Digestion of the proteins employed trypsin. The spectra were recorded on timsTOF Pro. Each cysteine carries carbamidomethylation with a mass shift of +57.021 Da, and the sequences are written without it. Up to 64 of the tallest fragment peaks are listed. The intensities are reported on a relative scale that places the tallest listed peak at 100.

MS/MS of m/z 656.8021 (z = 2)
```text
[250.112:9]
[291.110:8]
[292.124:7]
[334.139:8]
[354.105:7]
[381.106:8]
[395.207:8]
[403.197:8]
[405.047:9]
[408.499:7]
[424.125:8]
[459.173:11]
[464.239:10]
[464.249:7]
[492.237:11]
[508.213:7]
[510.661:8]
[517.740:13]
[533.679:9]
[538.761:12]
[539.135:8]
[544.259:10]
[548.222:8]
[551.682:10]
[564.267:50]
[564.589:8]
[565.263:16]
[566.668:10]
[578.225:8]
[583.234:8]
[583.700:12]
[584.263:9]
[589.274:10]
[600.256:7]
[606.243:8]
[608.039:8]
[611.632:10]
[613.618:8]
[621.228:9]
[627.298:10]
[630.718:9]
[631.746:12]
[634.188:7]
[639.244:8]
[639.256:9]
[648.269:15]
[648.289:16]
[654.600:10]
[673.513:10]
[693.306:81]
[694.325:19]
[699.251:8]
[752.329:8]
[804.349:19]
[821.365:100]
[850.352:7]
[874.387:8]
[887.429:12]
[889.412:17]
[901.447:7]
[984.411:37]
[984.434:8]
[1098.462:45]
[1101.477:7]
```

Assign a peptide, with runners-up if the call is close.
1) LTNYQESNTSR (99%)

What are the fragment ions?
821.365 → y7+
693.306 → y6+
564.267 → y5+
1098.462 → y9+
804.349 → y7-NH3+
648.289 → precursor-NH3++
492.237 → b4+
984.434 → y8+
600.256 → y10++

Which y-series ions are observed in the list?
y5, y6, y7, y8, y9 and y10.

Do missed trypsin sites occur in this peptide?
Missed sites: 0.

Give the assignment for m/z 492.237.
For m/z 492.237, the assignment is b4+: the first 4 residues (LTNY), charge 1+.

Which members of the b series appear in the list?
b4.